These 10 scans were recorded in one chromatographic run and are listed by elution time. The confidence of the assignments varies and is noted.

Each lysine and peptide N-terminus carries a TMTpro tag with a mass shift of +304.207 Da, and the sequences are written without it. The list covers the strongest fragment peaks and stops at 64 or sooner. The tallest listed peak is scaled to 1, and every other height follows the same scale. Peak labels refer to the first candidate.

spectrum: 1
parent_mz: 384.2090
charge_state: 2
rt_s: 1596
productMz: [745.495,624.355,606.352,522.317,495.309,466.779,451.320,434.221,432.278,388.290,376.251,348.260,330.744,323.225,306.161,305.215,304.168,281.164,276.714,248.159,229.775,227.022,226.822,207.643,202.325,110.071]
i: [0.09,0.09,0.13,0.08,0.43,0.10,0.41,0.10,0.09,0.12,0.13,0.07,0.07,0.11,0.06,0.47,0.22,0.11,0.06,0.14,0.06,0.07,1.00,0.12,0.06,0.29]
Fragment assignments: none made
Proposed sequence: not identified
Observed mass: 766.403 Da

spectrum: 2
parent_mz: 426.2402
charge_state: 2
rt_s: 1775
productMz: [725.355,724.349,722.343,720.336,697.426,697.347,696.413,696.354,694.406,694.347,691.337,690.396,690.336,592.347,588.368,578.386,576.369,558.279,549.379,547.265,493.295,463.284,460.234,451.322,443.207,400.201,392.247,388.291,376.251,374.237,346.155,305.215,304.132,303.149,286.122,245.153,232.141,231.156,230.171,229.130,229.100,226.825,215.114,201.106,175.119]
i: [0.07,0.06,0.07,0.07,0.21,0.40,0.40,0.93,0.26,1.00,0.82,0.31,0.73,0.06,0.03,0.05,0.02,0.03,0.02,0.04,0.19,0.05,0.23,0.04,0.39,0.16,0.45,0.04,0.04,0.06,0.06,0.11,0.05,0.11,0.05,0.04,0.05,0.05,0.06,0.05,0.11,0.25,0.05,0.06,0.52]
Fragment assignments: none made
Proposed sequence: unidentified
Observed mass: 850.466 Da

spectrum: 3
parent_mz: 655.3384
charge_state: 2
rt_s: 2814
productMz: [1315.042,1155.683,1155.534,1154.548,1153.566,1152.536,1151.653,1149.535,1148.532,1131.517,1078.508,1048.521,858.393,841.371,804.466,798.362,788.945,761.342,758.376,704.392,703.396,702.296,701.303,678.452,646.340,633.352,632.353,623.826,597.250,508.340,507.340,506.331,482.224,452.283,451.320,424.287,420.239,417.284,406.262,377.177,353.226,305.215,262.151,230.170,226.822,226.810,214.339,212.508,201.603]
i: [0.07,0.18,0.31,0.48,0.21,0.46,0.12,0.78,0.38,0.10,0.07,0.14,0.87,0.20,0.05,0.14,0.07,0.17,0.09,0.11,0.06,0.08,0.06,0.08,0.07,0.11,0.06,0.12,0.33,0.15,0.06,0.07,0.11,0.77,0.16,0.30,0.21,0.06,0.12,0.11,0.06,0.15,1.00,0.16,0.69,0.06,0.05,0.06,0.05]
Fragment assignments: y2 (262.151), y3 (377.177), y7 (761.342), y8 (858.393), b1 (452.283), b7 (1048.521), y8-NH3 (841.371), a1 (424.287), internal-PPSAE (482.224), internal-PPSAED (597.250), cleaved tag (305.215)
Proposed sequence: FPPSAEDSR
Estimated confidence: 80%
Observed mass: 1308.662 Da

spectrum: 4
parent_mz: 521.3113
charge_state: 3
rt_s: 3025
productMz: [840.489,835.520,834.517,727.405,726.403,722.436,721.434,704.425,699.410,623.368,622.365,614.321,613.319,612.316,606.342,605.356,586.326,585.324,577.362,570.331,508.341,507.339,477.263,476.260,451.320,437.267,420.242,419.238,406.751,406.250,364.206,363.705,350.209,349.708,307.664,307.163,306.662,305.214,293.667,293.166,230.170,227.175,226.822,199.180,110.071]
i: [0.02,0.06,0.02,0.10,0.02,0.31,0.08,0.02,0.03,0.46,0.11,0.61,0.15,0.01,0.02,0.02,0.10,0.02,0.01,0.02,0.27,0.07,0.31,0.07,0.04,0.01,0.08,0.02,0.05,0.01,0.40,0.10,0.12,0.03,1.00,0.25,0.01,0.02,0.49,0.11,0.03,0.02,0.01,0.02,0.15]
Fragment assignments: y1 (451.320), y2 (508.341), y3 (623.368), y5 (835.520), b1 (420.242), b4 (727.405), b4^2+ (364.206), y3-H2O (605.356), y3-NH3 (606.342), a4 (699.410), Imm-H (110.071), cleaved tag (305.214)
Proposed sequence: DIGHVLDGK
Estimated confidence: 45%
Next best: DIGVHLDGK 30%
Observed mass: 1560.912 Da

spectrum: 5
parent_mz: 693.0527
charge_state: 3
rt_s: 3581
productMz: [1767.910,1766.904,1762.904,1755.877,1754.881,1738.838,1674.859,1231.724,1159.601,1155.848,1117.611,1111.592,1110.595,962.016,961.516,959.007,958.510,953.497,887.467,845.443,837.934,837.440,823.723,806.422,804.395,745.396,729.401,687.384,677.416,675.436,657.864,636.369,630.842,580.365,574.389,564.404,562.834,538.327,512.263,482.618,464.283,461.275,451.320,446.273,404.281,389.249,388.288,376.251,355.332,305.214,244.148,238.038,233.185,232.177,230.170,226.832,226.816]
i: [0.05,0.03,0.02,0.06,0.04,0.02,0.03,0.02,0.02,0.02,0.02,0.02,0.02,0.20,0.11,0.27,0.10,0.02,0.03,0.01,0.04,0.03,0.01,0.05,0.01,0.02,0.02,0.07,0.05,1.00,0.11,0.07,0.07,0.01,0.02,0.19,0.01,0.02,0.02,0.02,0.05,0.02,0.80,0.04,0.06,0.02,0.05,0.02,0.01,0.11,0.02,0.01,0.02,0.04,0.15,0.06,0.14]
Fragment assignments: y3 (389.249), y7^2+ (562.834), y8^2+ (636.369), y10^2+ (729.401), y12^2+ (837.440), b1 (404.281), b5 (806.422), b6 (953.497), precursor-NH3^3+ (687.384), cleaved tag (305.214), y12^2+ iso1 (837.934)
Proposed sequence: VSEADFSKSELTR
Estimated confidence: 70%
Observed mass: 2076.136 Da

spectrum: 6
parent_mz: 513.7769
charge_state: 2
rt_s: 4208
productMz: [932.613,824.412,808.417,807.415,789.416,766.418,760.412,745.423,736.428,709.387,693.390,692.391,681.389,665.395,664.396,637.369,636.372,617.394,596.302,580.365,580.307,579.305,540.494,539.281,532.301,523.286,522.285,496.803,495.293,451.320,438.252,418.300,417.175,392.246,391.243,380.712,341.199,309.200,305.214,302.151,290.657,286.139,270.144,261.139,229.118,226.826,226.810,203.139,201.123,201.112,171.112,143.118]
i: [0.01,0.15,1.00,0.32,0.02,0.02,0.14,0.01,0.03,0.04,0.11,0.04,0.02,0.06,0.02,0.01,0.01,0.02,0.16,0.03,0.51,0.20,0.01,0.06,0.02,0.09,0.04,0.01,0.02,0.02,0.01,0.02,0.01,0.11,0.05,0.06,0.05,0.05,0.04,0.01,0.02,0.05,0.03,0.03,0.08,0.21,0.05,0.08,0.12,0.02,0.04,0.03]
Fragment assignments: y2 (203.139), b1 (392.246), b2 (539.281), b3 (596.302), b4 (709.387), b5 (824.412), b3-CH4SO (532.301), b5-CH4SO (760.412), a4 (681.389), cleaved tag (305.214)
Proposed sequence: SM[Oxidation]GIDIA
Estimated confidence: 75%
Observed mass: 1025.539 Da

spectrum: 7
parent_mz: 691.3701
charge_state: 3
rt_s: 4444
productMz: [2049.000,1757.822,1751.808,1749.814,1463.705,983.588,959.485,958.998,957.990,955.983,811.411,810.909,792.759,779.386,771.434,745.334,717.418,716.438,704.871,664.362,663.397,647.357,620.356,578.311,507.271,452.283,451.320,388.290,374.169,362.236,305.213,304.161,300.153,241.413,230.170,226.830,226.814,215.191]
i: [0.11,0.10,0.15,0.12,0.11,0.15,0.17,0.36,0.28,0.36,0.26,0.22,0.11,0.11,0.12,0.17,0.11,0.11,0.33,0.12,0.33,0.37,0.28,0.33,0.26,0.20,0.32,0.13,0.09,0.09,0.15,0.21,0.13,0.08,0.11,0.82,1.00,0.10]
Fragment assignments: y2 (304.161), y7^2+ (647.357), y8^2+ (704.871), y10^2+ (810.909), b1 (452.283), b3 (664.362), b4 (779.386), cleaved tag (305.213), y10^2+ iso1 (811.411)
Proposed sequence: FPDDWKELEER
Estimated confidence: 70%
Observed mass: 2071.088 Da

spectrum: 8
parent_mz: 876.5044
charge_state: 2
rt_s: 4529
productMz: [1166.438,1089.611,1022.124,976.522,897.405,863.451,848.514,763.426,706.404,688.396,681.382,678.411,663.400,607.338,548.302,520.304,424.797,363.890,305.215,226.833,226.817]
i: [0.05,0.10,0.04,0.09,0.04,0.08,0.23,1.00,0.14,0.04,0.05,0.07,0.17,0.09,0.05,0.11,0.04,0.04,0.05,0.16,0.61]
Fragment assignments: y3 (663.400), b2 (548.302), b5 (863.451), b6 (976.522), b7 (1089.611), a2 (520.304), cleaved tag (305.215)
Proposed sequence: ENLDSLIPDK
Estimated confidence: 90%
Observed mass: 1750.994 Da

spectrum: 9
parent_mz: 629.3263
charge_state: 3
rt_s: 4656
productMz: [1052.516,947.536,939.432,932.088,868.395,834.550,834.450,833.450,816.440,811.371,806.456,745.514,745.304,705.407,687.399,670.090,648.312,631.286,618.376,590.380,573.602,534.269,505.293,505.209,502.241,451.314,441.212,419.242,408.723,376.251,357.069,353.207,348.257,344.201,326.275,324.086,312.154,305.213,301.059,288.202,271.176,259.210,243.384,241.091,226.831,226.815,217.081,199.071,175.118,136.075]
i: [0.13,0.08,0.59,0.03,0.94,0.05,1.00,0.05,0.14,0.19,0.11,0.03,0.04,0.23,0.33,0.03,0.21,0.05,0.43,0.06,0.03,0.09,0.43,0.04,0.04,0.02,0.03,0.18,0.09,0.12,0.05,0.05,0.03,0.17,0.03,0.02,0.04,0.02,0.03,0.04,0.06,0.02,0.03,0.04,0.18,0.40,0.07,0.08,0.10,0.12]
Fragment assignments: y1 (175.118), y2 (288.202), y3 (419.242), y4 (534.269), y5 (648.312), y6 (811.371), y7 (868.395), y8 (939.432), y9 (1052.516), b1 (376.251), b2 (505.293), b3 (618.376), b4 (705.407), b5 (834.450), b6 (947.536), y2-NH3 (271.176), y5-NH3 (631.286), b4-H2O (687.399), b5-H2O (816.440), a1 (348.257), a3 (590.380), a5 (806.456), internal-SE-H2O (199.071), internal-SE (217.081), Imm-Y (136.075), cleaved tag (305.213)
Proposed sequence: AELSELAGYNDMIR
Estimated confidence: 99%
Observed mass: 1884.957 Da

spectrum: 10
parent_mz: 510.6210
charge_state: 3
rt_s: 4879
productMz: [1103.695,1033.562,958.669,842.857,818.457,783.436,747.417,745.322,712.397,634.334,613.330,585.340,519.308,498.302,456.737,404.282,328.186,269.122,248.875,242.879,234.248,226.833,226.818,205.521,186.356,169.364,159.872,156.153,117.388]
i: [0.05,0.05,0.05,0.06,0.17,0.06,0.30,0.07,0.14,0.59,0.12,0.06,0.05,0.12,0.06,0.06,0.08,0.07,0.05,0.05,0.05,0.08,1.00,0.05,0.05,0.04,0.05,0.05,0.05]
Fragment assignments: y3 (712.397), y4 (783.436), y5^2+ (456.737), b4 (747.417), b5 (818.457)
Proposed sequence: ALEEANM[Oxidation]K
Estimated confidence: 45%
Observed mass: 1528.841 Da

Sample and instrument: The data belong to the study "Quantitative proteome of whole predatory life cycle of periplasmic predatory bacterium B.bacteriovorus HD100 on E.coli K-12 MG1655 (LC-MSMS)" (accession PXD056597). Sample from Bdellovibrio bacteriovorus HD100. Recorded for this sample: strain: HD100 and K-12 MG1655; material: cell pellet; genotype: wild type; medium: Ca/HEPES buffer. Proteins were cut into peptides with trypsin. Spectra from Orbitrap Fusion Lumos.